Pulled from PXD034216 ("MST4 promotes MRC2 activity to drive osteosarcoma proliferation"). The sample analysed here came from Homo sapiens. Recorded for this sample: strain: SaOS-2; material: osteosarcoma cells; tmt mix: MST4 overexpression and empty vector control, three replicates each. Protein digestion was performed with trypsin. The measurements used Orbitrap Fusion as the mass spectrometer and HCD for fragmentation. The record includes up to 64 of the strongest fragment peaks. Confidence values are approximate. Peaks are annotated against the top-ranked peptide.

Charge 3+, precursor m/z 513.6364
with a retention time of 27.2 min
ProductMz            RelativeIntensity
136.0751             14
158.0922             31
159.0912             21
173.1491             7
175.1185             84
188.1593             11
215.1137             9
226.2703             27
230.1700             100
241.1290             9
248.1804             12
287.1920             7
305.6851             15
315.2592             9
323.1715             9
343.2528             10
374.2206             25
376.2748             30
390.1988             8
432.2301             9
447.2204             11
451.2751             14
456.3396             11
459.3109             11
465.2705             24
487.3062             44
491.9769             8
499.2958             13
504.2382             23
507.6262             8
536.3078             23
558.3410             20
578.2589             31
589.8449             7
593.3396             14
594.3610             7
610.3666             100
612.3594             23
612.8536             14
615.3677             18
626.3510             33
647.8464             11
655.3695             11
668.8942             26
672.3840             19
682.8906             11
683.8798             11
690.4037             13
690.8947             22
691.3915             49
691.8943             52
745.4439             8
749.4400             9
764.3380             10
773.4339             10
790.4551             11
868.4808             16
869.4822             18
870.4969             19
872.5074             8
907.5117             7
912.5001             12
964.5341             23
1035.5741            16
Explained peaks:
230.1700  whole tag
610.3666  y5
175.1185  y1
487.3062  b3
626.3510  b11++
158.0922  y1-NH3
374.2206  b2
465.2705  b8++
964.5341  y9-NH3
558.3410  b4
672.3840  b6
615.3677  b5
1035.5741  y10-NH3
305.6851  y5++
593.3396  y5-NH3
912.5001  b8-NH3
459.3109  a3
682.8906  b12++
773.4339  b7
749.4400  y6-NH3
323.1715  internal PPQ
507.6262  prec-H2O+++
287.1920  b1
907.5117  y8-NH3
Best match: [TMT6plex]-GSLAGGTRPPQLR
Certainty: 99%
Modifications: a TMT 6/10/11-plex tag on the N-terminus | Bonds covered: 10 of 12 | Taxon: Homo sapiens | Order taken from the database: P9-Q11